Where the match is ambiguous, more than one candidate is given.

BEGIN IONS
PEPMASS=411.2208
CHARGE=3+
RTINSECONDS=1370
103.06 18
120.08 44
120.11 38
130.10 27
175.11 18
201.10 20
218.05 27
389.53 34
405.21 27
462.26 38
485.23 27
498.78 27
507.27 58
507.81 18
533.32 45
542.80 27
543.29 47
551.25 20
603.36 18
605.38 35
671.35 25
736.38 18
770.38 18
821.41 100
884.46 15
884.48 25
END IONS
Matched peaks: 462.26 [y4], 533.32 [y5 +A], 884.48 [y8 +HTL], 507.27 [y9^2 +E], 542.80 [y10^2 +A], 485.23 [b4], 770.38 [b7 +TLA], 543.29 [b10^2 +LMA], 498.78 [y9-NH3^2], 201.10 [b2-H2O], 405.21 [parent-H2O^3], 120.08 [imm F]
Top candidate: FAEHTLALMAK (0.99)
Mods: none; Chemical formula: C56H90N14O15S; Mass error: -2.0 ppm; Bonds covered: 7 of 10; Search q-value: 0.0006; Measured neutral mass: 1230.641 Da; Residues the ladder does not order: T5-L6, L8-A10

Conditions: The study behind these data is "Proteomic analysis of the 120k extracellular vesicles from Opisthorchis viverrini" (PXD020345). Sampled organism(s): Opisthorchis viverrini. Sample details: material: 120k extracellular vesicles from adult worm excretory/secretory products; medium: RPMI 1640 with 1% glucose; extract: intravesicular cargo proteins (sonication release); fraction: gel slice 4. Proteins were subjected to digestion with trypsin. Measurements were performed with TripleTOF 6600 as the instrument.